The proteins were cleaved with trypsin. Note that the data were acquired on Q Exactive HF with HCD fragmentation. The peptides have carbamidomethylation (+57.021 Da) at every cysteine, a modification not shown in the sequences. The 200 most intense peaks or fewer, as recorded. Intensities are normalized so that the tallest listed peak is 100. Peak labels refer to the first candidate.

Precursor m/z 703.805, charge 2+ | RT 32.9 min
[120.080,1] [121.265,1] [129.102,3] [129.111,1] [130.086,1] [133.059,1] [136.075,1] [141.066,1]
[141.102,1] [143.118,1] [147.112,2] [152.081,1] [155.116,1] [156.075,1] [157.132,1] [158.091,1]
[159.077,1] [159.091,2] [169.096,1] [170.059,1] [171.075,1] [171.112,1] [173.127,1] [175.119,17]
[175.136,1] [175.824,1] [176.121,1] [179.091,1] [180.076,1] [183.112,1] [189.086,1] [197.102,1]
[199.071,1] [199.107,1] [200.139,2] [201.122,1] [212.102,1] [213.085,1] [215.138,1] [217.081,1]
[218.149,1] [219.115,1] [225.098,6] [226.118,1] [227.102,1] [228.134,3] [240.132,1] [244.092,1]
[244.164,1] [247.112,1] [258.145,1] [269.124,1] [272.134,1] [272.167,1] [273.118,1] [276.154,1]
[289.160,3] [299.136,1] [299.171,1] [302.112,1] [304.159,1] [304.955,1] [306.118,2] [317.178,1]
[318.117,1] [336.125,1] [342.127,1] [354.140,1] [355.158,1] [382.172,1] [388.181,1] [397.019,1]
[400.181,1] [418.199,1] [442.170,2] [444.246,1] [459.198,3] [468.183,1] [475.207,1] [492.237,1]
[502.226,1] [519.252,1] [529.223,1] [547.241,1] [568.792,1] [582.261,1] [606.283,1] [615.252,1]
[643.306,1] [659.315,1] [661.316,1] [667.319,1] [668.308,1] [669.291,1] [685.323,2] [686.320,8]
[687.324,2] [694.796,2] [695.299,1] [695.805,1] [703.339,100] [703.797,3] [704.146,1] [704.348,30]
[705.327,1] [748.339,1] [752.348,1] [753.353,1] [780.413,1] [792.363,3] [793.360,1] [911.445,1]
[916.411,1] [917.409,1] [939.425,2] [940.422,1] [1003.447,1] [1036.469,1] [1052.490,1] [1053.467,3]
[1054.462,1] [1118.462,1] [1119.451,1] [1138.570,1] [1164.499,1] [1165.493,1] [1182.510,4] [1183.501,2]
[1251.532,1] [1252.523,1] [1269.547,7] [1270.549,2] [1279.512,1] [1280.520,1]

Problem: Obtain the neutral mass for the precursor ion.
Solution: That works out to 1405.595 Da: (m/z − 1.00728) × 2.

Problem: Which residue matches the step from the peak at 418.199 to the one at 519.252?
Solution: A difference of 101.053 is observed; it matches threonine (T), residue mass 101.048.

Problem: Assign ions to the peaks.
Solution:
immonium F	120.08
y1-NH3	158.09
immonium W	159.09
y1	175.12
y1 iso1	176.12
SE-CO internal	189.09
a2	197.10
SE-H2O internal	199.07
SE internal	217.08
b2	225.10
EN internal	244.09
y2-NH3	272.13
y2	289.16
b3-H2O	336.13
b3	354.14
y3	418.20
b4	468.18
y4-NH3	502.23
y4	519.25
b5	615.25
prec-H2O 2+	694.80
prec-H2O 2+ iso1	695.30
prec-H2O 2+ iso2	695.81
y6	792.36
y6 iso1	793.36
y7	939.43
y7 iso1	940.42
y8	1053.47
y8 iso1	1054.46
b9	1118.46
y9-H2O	1164.50
y9-NH3	1165.49
y9	1182.51
y10-H2O	1251.53
y10-NH3	1252.52
y10	1269.55
y10 iso1	1270.55

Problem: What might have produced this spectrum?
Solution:
- HSENFSWTENR - 98%

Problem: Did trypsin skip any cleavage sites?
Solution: Zero missed sites.

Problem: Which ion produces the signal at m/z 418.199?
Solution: At m/z 418.199 the ion is y3, which denotes the last 3 residues (ENR), charge 1+.